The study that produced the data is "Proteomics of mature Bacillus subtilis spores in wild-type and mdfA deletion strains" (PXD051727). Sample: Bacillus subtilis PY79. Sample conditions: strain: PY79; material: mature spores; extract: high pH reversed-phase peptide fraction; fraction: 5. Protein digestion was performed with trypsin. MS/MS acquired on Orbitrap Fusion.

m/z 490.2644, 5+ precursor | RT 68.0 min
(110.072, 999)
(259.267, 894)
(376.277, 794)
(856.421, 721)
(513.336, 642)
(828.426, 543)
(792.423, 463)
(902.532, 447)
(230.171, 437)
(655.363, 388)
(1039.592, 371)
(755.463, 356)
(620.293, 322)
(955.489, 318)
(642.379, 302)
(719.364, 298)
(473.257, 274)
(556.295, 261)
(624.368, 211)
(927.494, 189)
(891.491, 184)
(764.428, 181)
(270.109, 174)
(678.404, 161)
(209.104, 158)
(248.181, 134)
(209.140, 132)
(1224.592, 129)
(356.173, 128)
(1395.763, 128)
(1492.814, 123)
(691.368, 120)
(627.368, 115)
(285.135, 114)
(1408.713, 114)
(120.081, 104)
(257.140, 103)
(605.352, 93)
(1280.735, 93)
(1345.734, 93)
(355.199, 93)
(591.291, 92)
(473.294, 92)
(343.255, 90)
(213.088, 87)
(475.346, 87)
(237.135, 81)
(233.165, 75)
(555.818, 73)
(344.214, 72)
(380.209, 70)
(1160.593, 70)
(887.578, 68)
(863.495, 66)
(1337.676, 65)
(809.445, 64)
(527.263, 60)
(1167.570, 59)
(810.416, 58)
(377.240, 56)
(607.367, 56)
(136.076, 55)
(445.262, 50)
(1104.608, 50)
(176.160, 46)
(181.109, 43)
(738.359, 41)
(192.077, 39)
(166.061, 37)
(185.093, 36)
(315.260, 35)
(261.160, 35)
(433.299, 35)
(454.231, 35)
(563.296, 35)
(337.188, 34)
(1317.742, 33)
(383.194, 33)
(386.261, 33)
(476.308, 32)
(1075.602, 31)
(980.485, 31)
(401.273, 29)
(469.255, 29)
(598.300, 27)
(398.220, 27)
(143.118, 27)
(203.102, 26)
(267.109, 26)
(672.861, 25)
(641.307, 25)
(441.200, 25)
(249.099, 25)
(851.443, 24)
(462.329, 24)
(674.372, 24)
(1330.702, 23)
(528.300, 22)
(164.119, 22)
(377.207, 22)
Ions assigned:
376.277 → y1 +K[+229.1629]
513.336 → y2 +H
642.379 → y3 +E
755.463 → y4 +L
902.532 → y5 +F
1039.592 → y6 +H
555.818 → y7++ +A
1280.735 → y9 +GI
1395.763 → y10 +D
1492.814 → y11 +P
344.214 → b1 +[+229.1629]-N
473.257 → b2 +E
620.293 → b3 +M[+15.9949]
719.364 → b4 +V
856.421 → b5 +H
955.489 → b6 +V
1167.570 → b8 +PD
1224.592 → b9 +G
1337.676 → b10 +I
1408.713 → b11 +A
624.368 → y3-H2O
556.295 → b3-CH4SO
655.363 → b4-CH4SO
792.423 → b5-CH4SO
891.491 → b6-CH4SO
1160.593 → b9-CH4SO
445.262 → a2
691.368 → a4
828.426 → a5
927.494 → a6
181.109 → int. AH-CO
185.093 → int. PD-CO
209.104 → int. AH
209.140 → int. VH-CO
213.088 → int. PD
233.165 → int. FL-CO
237.135 → int. VH
249.099 → int. EH-H2O
257.140 → int. HF-CO
261.160 → int. FL
267.109 → int. EH
270.109 → int. PDG
285.135 → int. HF
356.173 → int. AHF
383.194 → int. PDGI
398.220 → int. HFL
454.231 → int. PDGIA
469.255 → int. IAHF
527.263 → int. HFLE
591.291 → int. PDGIAH
110.072 → Imm-H
120.081 → Imm-F
230.171 → intact tag
What it could be: {"[+229.1629]-NEM[+15.9949]VHVPDGIAHFLEHK[+229.1629]": "very high, 99%"}
Modifications: a TMT 6/10/11-plex tag on the N-terminus, oxidation on M3 and a TMT 6/10/11-plex tag on K17; Intensity explained: 77%; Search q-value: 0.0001; From protein: Uncharacterized zinc protease YmfH (ymfH, O31766); Location: 57-73; Taxon: Bacillus subtilis; Observed mass: 2446.286 Da